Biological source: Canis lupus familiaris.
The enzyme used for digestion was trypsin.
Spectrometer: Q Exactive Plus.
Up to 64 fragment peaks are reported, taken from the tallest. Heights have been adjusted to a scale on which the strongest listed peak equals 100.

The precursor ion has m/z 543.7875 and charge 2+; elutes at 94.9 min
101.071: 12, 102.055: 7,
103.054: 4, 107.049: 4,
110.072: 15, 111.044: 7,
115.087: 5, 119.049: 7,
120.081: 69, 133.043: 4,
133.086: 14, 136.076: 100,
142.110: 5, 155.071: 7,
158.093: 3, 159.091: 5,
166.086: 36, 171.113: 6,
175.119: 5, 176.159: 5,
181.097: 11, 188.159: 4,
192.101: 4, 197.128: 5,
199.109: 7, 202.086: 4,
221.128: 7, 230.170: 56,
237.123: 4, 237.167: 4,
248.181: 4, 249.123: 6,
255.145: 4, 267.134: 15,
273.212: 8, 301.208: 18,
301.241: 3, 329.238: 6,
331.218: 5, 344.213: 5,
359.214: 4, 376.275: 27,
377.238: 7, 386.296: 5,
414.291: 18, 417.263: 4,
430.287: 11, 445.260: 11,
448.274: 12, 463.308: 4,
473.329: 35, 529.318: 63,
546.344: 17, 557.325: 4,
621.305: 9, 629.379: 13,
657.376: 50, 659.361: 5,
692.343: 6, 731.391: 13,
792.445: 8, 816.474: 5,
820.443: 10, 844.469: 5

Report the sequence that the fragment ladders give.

The neutral mass calculated from the precursor m/z 543.7875 and charge 2+ is 1085.560 Da.

b series, N-terminal residue first, counted from a proton (1.007):
b1 301.208: +300.201 = A with the terminal +229.16
b2 414.291: +113.083 = L/I
b3 529.318: +115.027 = D
b4 657.376: +128.058 = Q
b5 820.443: +163.067 = Y
Taking water and the last b ion from MH+ leaves 248.11 = possibly F + T

What the steps support is (tmt)-ALDQY[248.11]; they leave the rest open. Mass does not tell L from I, so L stands for either.

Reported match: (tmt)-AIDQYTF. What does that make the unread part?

Gap 248.11 -> TF (248.116)
The whole peptide comes to 1085.560 Da, against 1085.560 measured.

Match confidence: secure, 98%
Assigned peaks: y1 at 166.086, y2 at 267.134, b1 at 301.208, b2 at 414.291, b3 at 529.318, b4 at 657.376, b5 at 820.443, y2-H2O at 249.123, a1 at 273.212, a2 at 386.296, a4 at 629.379, a5 at 792.445, immonium Q at 101.071, immonium F at 120.081, immonium Y at 136.076, cleaved tag at 230.170